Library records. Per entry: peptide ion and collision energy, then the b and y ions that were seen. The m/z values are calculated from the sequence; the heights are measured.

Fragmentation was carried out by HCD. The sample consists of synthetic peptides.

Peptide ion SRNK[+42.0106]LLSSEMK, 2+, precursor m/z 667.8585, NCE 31
147.113 40 y1
278.153 53 y2
321.190 6 b5^2+
358.183 2 b3
377.732 9 b6^2+
407.196 4 y3
421.248 9 b7^2+
464.764 1 b8^2+
494.228 10 y4
528.289 6 b4
529.285 2 b9^2+
581.260 18 y5
624.342 2 y10^2+
641.373 22 b5
694.344 12 y6
754.457 30 b6
807.428 5 y7
841.489 14 b7
928.521 16 b8
1057.564 100 b9
1091.577 2 y9
1188.604 30 b10

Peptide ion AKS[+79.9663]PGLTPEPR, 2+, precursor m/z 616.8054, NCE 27
175.119 3 y1
200.139 73 b2
272.172 55 y2
367.138 21 b3
401.214 1 y3
433.740 6 y8^2+
498.267 30 y4
517.239 3 y9^2+
521.212 1 b5
581.287 6 y10^2+
599.315 35 y5
634.296 3 b6
712.399 8 y6
735.344 4 b7
769.420 7 y7
866.473 100 y8
961.439 16 b9
1033.471 16 y9

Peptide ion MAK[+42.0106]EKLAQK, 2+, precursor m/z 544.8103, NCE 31
147.113 47 y1
203.085 27 b2
275.171 14 y2
346.208 26 y3
373.190 61 b3
407.728 3 b7^2+
443.771 84 y7^2+
459.293 23 y4
471.758 2 b8^2+
479.290 100 y8^2+
502.233 20 b4
587.388 31 y5
630.328 5 b5
716.430 64 y6
743.412 21 b6
814.449 28 b7
886.536 62 y7
942.508 19 b8
957.573 38 y8

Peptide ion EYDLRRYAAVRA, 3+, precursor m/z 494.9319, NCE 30
246.156 7 y2
345.224 27 y3
403.735 47 y7^2+
416.262 100 y4
417.217 53 b6^2+
487.299 67 y5
569.786 27 b9^2+
595.841 33 y10^2+
619.320 27 b10^2+
650.362 53 y6

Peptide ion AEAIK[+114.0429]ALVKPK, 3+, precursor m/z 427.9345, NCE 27
147.113 3 y1
201.087 48 b2
236.168 1 y4^2+
244.166 28 y2
272.124 13 b3
292.710 2 y5^2+
314.177 6 b5^2+
328.229 2 y6^2+
372.261 15 y3
385.208 2 b4
449.298 35 y7^2+
471.329 19 y4
505.840 26 y8^2+
541.358 100 y9^2+
584.413 13 y5
605.880 17 y10^2+
627.346 1 b5
655.450 22 y6
698.383 2 b6
897.588 8 y7

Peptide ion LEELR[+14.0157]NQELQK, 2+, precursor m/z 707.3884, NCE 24
147.113 44 y1
275.171 27 y2
388.255 21 y3
513.764 21 b8^2+
521.804 67 y8^2+
570.306 46 b9^2+
586.325 58 y9^2+
634.336 50 b10^2+
1026.521 62 b8
1139.605 100 b9
1267.664 83 b10

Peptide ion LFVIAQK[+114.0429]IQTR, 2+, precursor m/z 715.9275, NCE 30
175.119 9 y1
261.160 75 b2
276.167 8 y2
360.228 47 b3
404.225 16 y3
444.257 3 y6^2+
473.312 5 b4
479.775 12 y7^2+
517.309 22 y4
536.317 17 y8^2+
544.349 4 b5
585.851 10 y9^2+
659.385 7 y10^2+
759.447 25 y5
887.506 46 y6
914.546 4 b7
958.543 100 y7
1071.627 59 y8
1170.695 19 y9

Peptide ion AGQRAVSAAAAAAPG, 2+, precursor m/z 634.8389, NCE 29
173.092 100 y2
244.129 11 y3
371.204 3 b8^2+
406.722 21 b9^2+
442.241 60 b10^2+
477.759 57 b11^2+
513.278 18 b12^2+
548.797 2 b13^2+
583.331 4 b6
741.400 2 b8
812.437 6 b9
883.474 8 b10
954.512 7 b11
1025.549 15 b12
1096.586 78 b13